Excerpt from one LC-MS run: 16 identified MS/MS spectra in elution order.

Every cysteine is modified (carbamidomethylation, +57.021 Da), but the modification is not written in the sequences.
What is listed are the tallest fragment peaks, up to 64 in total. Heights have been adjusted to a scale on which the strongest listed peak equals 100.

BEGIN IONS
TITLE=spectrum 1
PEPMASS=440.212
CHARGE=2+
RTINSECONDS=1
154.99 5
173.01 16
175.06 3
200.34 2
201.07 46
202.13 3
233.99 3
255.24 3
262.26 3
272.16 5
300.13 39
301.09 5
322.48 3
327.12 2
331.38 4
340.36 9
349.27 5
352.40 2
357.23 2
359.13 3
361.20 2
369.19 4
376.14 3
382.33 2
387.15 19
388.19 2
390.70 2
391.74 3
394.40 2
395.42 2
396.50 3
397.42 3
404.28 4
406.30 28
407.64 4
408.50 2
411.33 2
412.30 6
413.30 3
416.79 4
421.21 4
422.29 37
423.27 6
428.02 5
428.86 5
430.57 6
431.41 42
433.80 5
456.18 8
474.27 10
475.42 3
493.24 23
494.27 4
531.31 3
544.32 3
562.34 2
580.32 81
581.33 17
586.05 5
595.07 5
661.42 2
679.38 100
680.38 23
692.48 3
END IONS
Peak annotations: 173.01: a2, 175.06: y1, 201.07: b2, 262.26: y2, 272.16: a3, 300.13: b3, 340.36: y7^2, 349.27: y3, 369.19: b4-18, 387.15: b4, 406.30: y4, 431.41: prec-18^2, 456.18: b5-18, 474.27: b5, 475.42: b5 13C, 493.24: y5, 494.27: y5 13C, 531.31: b6, 562.34: y6-18, 580.32: y6, 581.33: y6 13C, 661.42: y7-18, 679.38: y7, 680.38: y7 13C
Peptide: AEVSSGSSR, confident, 99%
Theoretical neutral mass: 878.4094 Da | Bond coverage: 7 of 8

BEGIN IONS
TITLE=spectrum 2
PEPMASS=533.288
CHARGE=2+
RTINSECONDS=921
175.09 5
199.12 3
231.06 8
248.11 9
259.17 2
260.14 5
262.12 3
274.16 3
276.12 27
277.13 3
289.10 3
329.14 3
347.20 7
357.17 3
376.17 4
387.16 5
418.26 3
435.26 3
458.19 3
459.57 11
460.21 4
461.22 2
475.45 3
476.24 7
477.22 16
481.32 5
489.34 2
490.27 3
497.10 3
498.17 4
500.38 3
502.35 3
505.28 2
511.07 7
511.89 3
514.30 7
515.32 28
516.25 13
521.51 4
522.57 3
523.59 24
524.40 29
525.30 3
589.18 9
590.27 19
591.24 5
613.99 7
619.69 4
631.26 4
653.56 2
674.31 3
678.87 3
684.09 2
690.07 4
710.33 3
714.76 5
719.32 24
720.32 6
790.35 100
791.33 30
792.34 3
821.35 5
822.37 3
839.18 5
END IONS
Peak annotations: 175.09: y1, 248.11: a2, 259.17: b2-17, 262.12: y2, 276.12: b2, 329.14: b3-18, 347.20: b3, 376.17: y3, 458.19: b4-18, 459.57: y8^2, 476.24: b4, 477.22: y4, 524.40: prec-18^2, 589.18: b5, 590.27: y5, 591.24: y5 13C, 719.32: y6, 720.32: y6 13C, 790.35: y7, 791.33: y7 13C
Peptide: FKAELTNSR, confident, 99%
Theoretical neutral mass: 1064.5615 Da | Bond coverage: 8 of 8 | Protein's organism: Rattus norvegicus

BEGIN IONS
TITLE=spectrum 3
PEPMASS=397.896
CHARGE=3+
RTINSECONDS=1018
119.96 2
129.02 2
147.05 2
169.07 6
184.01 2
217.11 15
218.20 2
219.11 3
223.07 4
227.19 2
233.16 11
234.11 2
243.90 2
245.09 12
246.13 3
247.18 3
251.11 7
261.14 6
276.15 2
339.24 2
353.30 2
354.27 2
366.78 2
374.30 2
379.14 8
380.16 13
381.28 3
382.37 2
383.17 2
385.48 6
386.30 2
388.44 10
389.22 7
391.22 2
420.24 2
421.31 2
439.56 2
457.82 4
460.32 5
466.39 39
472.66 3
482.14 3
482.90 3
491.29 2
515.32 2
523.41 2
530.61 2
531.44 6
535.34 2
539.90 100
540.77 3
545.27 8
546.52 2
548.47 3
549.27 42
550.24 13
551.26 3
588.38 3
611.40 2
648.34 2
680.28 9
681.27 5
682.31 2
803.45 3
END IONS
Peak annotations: 147.05: y1, 233.16: a2, 261.14: b2, 460.32: y4, 466.39: y9^2, 539.90: y10^2, 588.38: y6
Peptide: IFKSQGAALEK, confident, 99%
Theoretical neutral mass: 1190.6659 Da | Bond coverage: 5 of 10 | Protein's organism: Rattus norvegicus

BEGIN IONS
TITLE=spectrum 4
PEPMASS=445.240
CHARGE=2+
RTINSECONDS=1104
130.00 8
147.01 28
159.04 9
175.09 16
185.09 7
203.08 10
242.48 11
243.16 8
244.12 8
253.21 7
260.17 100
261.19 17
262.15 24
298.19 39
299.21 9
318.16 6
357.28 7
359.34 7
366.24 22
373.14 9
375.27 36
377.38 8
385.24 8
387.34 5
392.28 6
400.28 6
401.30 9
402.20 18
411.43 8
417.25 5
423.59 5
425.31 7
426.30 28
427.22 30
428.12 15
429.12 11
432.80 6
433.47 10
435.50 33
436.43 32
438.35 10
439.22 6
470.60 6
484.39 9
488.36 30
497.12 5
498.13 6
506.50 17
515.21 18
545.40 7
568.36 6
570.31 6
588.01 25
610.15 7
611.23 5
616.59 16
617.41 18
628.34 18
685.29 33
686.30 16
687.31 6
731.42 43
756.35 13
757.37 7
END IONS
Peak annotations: 159.04: b2, 175.09: y1, 262.15: y2, 366.24: y6^2, 375.27: y3, 385.24: b4-17, 402.20: b4, 488.36: y4, 515.21: b5, 617.41: y5, 628.34: b6, 731.42: y6
Peptide: SANEILSR, confident, 99%
Theoretical neutral mass: 888.4665 Da | Bond coverage: 6 of 7 | Protein's organism: Rattus norvegicus

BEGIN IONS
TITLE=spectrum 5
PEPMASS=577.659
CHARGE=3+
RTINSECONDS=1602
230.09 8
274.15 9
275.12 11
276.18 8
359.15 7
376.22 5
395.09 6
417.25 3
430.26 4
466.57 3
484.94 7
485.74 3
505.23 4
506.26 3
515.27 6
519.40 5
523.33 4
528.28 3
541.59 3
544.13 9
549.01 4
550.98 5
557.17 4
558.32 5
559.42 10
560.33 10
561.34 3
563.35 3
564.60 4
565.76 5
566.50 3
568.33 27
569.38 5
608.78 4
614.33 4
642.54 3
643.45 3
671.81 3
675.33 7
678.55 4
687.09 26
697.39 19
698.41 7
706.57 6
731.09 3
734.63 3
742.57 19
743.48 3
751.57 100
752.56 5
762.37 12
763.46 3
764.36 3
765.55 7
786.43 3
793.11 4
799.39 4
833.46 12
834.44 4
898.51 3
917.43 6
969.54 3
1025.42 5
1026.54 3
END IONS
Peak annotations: 230.09: b2, 376.22: y3, 417.25: y8^2, 505.23: y4, 515.27: b5, 544.13: y16^3, 558.32: y5-18, 559.42: y11^2, 608.78: y12^2, 614.33: b6, 675.33: y6, 687.09: y14^2, 742.57: b15^2 or y15-18^2, 751.57: y15^2, 762.37: y7, 763.46: y7 13C, 799.39: b8, 833.46: y8, 834.44: y8 13C, 898.51: b9, 969.54: b10
Peptide: TKEGVVQGVASVAEKTK, confident, 99%
Theoretical neutral mass: 1729.9574 Da | Bond coverage: 11 of 16 | Protein's organism: Rattus norvegicus

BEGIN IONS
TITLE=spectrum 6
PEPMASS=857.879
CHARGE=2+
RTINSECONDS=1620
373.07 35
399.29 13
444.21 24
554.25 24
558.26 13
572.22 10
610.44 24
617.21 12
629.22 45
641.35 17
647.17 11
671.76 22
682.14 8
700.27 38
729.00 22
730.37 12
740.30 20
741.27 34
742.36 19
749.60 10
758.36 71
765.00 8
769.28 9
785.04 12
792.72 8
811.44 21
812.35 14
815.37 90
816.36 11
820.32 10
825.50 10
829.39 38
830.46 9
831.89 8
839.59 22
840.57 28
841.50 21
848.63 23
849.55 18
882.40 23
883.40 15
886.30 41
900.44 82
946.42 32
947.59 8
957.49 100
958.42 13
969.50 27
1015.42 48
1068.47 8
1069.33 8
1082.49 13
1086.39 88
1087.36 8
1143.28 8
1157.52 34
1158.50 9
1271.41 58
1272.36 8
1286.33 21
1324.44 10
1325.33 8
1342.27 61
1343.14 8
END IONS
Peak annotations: 373.07: y4, 444.21: y5, 554.25: y6-18, 558.26: b5, 572.22: y6, 629.22: y7 or b6, 700.27: y8, 730.37: a7, 740.30: b7-18, 741.27: b7-17, 742.36: b7-17 13C, 758.36: b7, 811.44: b8-18, 815.37: y9, 816.36: y9 13C, 829.39: b8, 830.46: b8 13C, 848.63: prec-18^2, 882.40: b9-18, 883.40: b9-18 13C, 886.30: y10, 900.44: b9, 957.49: y11, 958.42: y11 13C, 1015.42: b10, 1069.33: b11-17 or y12-17, 1086.39: y12, 1087.36: y12 13C, 1143.28: b12, 1157.52: y13, 1158.50: y13 13C, 1271.41: b13, 1272.36: b13 13C, 1286.33: y14, 1324.44: b14-18, 1325.33: b14-18 13C
Peptide: SNQVEAEAADAGQAPEAG, confident, 99%
Theoretical neutral mass: 1713.7442 Da | Bond coverage: 10 of 17 | Protein's organism: Rattus norvegicus

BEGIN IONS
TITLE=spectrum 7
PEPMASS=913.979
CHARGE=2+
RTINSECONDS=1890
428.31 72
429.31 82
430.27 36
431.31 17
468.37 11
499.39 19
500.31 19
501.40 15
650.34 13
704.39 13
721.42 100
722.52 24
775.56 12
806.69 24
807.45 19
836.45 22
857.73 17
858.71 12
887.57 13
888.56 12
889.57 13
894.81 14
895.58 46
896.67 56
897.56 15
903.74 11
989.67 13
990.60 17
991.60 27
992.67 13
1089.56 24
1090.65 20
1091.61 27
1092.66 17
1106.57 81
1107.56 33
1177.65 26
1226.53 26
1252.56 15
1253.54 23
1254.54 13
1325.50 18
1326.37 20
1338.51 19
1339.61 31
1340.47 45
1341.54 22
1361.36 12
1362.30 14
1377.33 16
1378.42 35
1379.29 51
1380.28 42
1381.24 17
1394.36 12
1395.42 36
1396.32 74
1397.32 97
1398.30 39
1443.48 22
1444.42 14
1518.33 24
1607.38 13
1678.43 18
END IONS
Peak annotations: 650.34: b5, 704.39: y6-17, 721.42: y6, 722.52: y6 13C, 836.45: y7, 991.60: b8, 992.67: b8 13C, 1089.56: b9-17, 1090.65: b9-17 13C, 1106.57: b9, 1107.56: b9 13C, 1177.65: y10
Peptide: NIRHEVLEDNVGYLR, probable, 90%
Theoretical neutral mass: 1825.9435 Da | Bond coverage: 3 of 14

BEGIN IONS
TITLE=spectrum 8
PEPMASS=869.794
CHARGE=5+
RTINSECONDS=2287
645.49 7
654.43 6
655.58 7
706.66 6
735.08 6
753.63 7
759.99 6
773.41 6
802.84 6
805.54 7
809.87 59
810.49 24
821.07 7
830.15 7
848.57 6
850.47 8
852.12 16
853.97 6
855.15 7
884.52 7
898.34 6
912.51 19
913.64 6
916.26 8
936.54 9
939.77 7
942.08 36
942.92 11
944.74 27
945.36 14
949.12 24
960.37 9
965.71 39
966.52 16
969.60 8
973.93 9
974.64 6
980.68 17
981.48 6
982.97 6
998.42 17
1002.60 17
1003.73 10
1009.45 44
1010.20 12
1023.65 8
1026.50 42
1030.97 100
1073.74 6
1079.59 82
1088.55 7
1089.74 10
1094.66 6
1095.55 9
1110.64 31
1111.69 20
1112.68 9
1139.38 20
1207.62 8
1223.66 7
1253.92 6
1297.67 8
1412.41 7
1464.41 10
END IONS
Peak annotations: 852.12: y14^2, 912.51: b8, 913.64: b8 13C, 942.08: y25^3, 965.71: y26^3, 980.68: y17^2, 1009.45: b9 or y27^3, 1026.50: b19-18^2 or b19-17^2, 1079.59: y19-18^2 or y29^3, 1088.55: y19^2, 1110.64: b10, 1111.69: b10 13C, 1139.38: y20^2 or y31-18^3, 1207.62: b11, 1253.92: y22^2
Peptide: LILDVEKTPTPLMANDSTETSEAGEEEEDHEGDSENKER, probable, 90%
Theoretical neutral mass: 4343.9347 Da | Bond coverage: 9 of 38 | Protein's organism: Rattus norvegicus

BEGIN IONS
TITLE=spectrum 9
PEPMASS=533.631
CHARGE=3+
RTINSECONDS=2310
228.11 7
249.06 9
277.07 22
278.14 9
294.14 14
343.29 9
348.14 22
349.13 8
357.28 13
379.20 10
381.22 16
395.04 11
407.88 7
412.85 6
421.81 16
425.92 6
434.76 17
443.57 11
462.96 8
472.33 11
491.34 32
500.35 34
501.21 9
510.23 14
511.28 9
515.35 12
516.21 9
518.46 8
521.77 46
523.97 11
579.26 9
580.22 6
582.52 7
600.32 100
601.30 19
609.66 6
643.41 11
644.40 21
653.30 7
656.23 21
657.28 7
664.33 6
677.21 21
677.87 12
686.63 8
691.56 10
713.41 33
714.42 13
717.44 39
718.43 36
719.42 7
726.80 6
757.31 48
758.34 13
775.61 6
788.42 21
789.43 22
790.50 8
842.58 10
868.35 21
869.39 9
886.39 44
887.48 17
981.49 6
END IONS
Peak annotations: 228.11: b2, 277.07: y2-17, 294.14: y2, 357.28: b7^2, 379.20: y6^2, 381.22: y3, 412.85: b8-18^2, 421.81: b8^2, 443.57: y7^2, 472.33: b9^2, 491.34: y8-18^2, 500.35: y8^2, 510.23: y4-18, 600.32: b6, 601.30: b6 13C, 609.66: b11^2, 644.40: b12-18^2, 653.30: b12^2, 656.23: y5, 657.28: y5 13C, 713.41: b7, 714.42: b7 13C, 726.80: b13^2, 757.31: y6, 758.34: y6 13C, 842.58: b8, 868.35: y7-18, 869.39: y7-18 13C, 886.39: y7, 887.48: y7 13C, 981.49: y8-18
Peptide: VKTTGIIETQFSFK, confident, 99%
Theoretical neutral mass: 1597.8716 Da | Bond coverage: 8 of 13

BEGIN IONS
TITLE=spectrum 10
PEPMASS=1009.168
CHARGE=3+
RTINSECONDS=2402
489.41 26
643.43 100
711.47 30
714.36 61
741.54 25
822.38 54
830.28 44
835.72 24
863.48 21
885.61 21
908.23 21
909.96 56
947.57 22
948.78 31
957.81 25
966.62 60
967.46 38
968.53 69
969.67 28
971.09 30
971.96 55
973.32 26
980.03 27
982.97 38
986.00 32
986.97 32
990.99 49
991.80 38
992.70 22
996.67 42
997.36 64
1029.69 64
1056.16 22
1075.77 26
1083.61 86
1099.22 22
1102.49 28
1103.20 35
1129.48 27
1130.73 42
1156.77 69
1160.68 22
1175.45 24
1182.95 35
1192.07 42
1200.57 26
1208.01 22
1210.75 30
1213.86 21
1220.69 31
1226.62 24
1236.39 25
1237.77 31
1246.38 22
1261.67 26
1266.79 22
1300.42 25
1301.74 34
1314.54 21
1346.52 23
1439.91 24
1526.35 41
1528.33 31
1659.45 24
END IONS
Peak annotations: 489.41: y4, 643.43: y6, 714.36: y7, 741.54: y15-18^2, 968.53: b9, 969.67: b9 13C, 971.96: y20^2, 1029.69: y21^2, 1083.61: b10, 1156.77: b23^2, 1192.07: b24^2, 1301.74: y13
Peptide: QVAPTCLVVDPSSTAPTENSTGVAPGSLNR, probable, 90%
Theoretical neutral mass: 3024.4822 Da | Bond coverage: 6 of 29 | Protein's organism: Rattus norvegicus

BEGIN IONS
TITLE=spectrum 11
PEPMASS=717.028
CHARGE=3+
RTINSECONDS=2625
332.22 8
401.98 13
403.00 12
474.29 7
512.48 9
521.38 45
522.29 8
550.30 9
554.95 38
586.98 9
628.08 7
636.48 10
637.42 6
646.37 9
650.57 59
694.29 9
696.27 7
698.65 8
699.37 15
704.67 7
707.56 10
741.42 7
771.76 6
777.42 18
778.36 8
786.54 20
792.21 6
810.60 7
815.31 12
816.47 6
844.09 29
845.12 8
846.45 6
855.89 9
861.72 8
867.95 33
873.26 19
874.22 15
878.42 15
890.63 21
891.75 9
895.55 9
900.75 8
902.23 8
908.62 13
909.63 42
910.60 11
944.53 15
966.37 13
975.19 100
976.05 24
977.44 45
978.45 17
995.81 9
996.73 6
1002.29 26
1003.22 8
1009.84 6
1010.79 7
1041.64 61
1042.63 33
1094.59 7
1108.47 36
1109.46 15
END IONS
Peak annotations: 332.22: b3, 474.29: y4, 512.48: y9-18^2, 521.38: y9^2, 554.95: b10^2, 586.98: y10^2, 636.48: y11^2, 650.57: y17^3, 694.29: y12^2, 699.37: y6-17, 777.42: y14-18^2, 786.54: y14^2, 844.09: y15^2, 878.42: b8, 909.63: y16^2, 944.53: y8, 975.19: y17^2, 977.44: b9, 978.45: b9 13C, 1002.29: b18^2, 1041.64: y9, 1042.63: y9 13C, 1108.47: b10, 1109.46: b10 13C
Peptide: SIMMDGKDVMPEVNKVLDK, confident, 99%
Theoretical neutral mass: 2148.0629 Da | Bond coverage: 11 of 18 | Protein's organism: Rattus norvegicus

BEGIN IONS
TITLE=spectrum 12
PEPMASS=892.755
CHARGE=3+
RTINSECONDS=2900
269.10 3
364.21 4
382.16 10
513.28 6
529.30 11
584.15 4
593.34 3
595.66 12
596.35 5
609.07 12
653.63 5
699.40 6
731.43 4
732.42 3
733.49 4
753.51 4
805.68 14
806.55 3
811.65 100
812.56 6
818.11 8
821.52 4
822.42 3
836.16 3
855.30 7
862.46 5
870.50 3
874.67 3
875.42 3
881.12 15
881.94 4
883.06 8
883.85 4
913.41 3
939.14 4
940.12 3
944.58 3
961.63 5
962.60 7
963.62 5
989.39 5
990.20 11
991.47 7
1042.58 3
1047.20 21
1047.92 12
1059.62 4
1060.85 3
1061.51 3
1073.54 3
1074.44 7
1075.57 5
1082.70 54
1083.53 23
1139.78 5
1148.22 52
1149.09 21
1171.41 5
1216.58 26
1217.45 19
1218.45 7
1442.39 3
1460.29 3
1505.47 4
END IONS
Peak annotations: 364.21: b3-18, 382.16: b3, 513.28: b4, 529.30: y4, 584.15: b5, 609.07: y10^2, 699.40: b6, 731.43: y6, 753.51: y13^2, 805.68: y21-18^3 or y21-17^3, 811.65: y21^3, 818.11: y14^2, 862.46: y7, 913.41: b8, 939.14: y16^2, 989.39: y17^2, 991.47: y8, 1042.58: b9, 1047.20: y18^2, 1074.44: b19^2, 1082.70: y19^2, 1148.22: y20^2, 1171.41: b10, 1216.58: y10, 1217.45: y10 13C
Peptide: LMHMADTIEEGTMPKEMSDIIQR, confident, 99%
Theoretical neutral mass: 2675.2427 Da | Bond coverage: 14 of 22

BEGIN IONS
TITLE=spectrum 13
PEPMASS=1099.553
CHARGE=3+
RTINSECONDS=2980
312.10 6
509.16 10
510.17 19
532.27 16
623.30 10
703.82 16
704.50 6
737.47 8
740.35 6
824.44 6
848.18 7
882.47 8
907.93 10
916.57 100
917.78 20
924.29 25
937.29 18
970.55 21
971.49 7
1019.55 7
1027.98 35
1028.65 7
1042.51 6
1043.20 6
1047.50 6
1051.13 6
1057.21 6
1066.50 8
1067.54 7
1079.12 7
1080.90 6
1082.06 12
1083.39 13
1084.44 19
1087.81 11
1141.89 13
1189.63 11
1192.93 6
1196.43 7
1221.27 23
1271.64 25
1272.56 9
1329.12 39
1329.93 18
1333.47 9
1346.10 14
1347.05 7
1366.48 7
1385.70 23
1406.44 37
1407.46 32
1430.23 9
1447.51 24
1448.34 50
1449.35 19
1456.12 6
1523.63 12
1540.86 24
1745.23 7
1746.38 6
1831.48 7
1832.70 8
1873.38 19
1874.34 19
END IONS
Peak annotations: 509.16: b5-18, 510.17: b5-17, 532.27: y5, 623.30: b6-17, 703.82: y12^2, 824.44: y14^2, 848.18: y23^3, 907.93: y16-17^2 or y16-18^2, 916.57: y16^2, 924.29: y25^3, 937.29: b18-18^2 or b18-17^2, 970.55: y8, 971.49: y8 13C, 1027.98: y28^3, 1066.50: y9-17, 1083.39: y9, 1141.89: y20^2, 1192.93: y21^2, 1221.27: y22^2, 1271.64: y23^2, 1329.12: y24^2, 1333.47: b13-17, 1385.70: y25^2, 1406.44: y12, 1407.46: y12 13C, 1447.51: b14-18 or b26^2, 1523.63: b28-17^2 or b28-18^2
Peptide: QSPVDIDTGTAQHDPSLQPLLICYDKVASK, confident, 99%
Theoretical neutral mass: 3295.6395 Da | Bond coverage: 13 of 29 | Protein's organism: Rattus norvegicus

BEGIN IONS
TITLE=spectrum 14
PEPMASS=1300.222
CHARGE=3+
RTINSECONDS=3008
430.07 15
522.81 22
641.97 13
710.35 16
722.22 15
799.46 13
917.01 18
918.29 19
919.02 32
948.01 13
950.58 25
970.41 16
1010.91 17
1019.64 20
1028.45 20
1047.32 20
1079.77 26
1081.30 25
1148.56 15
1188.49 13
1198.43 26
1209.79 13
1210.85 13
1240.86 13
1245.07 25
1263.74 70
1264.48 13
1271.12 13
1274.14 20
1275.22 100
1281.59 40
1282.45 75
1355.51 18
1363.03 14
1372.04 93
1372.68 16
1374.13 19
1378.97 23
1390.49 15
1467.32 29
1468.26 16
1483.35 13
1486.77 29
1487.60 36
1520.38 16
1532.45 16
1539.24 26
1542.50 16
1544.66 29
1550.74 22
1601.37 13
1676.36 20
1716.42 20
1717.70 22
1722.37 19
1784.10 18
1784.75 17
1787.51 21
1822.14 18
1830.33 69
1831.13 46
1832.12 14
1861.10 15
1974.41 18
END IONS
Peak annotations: 641.97: b12^2, 799.46: b7, 919.02: b19^2, 1019.64: b22^2, 1240.86: b28^2, 1264.48: b12-18, 1281.59: b29-18^2, 1282.45: b12, 1372.04: b30^2, 1487.60: b32^2, 1532.45: y13, 1544.66: b33^2, 1830.33: b38^2
Peptide: GFGSFRFPSGNQGGAGPSQGSGGGTGGNVYTEDNDDDLYG, probable, 90%
Theoretical neutral mass: 3897.6375 Da | Bond coverage: 10 of 39 | Protein's organism: Rattus norvegicus

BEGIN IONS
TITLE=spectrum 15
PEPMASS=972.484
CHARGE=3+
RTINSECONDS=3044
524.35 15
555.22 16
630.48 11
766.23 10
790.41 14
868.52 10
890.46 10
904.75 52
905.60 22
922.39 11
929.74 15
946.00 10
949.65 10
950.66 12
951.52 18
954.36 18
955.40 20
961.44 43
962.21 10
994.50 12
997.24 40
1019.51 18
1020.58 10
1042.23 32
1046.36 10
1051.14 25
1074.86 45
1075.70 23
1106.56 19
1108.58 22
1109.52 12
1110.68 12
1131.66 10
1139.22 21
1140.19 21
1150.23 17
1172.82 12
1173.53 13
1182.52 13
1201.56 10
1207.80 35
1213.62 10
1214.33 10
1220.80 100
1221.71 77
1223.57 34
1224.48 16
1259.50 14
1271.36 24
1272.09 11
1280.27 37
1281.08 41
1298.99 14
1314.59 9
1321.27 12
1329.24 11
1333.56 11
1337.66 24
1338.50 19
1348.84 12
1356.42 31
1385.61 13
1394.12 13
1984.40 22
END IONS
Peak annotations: 555.22: y9^2, 890.46: b8, 1019.51: b9, 1020.58: b9 13C, 1042.23: y18^2, 1106.56: y19^2, 1150.23: y20^2, 1201.56: b11-18, 1280.27: b22^2, 1281.08: y22^2, 1337.66: y23^2, 1394.12: y24^2
Peptide: KLNFNSEGEAEELMVDNWRPAQPLK, confident, 99%
Theoretical neutral mass: 2914.4283 Da | Bond coverage: 10 of 24 | Protein's organism: Rattus norvegicus

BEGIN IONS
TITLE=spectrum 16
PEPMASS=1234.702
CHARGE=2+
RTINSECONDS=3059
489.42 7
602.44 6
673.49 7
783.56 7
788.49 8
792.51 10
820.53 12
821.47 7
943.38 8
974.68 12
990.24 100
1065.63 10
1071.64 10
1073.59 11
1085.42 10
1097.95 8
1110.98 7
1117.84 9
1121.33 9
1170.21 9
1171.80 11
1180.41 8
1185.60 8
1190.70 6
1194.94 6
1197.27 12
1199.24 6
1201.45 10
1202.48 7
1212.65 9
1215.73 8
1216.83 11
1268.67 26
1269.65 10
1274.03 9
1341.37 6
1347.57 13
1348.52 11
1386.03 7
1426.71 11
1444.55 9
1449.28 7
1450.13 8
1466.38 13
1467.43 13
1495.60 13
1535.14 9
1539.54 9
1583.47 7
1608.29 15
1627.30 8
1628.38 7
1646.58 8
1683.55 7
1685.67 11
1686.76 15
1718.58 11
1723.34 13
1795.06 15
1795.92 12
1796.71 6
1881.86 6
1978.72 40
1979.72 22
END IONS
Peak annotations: 783.56: b7, 990.24: y19^2, 1071.64: y20^2, 1121.33: y21^2, 1171.80: y10, 1268.67: y11, 1269.65: y11 13C, 1426.71: y13, 1685.67: y16, 1881.86: y18, 1978.72: y19, 1979.72: y19 13C
Peptide: VQVYPPVGAMSAPTQLQLSLLKK, probable, 90%
Theoretical neutral mass: 2467.3873 Da | Bond coverage: 8 of 22

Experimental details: organism=Rattus norvegicus. Sample conditions: strain: Brown Norway; material: retina. Enzyme used for proteolysis: trypsin. Measurements were performed with LTQ Orbitrap Velos as the instrument. Low-resolution MS/MS; allow 0.5 m/z on fragment masses.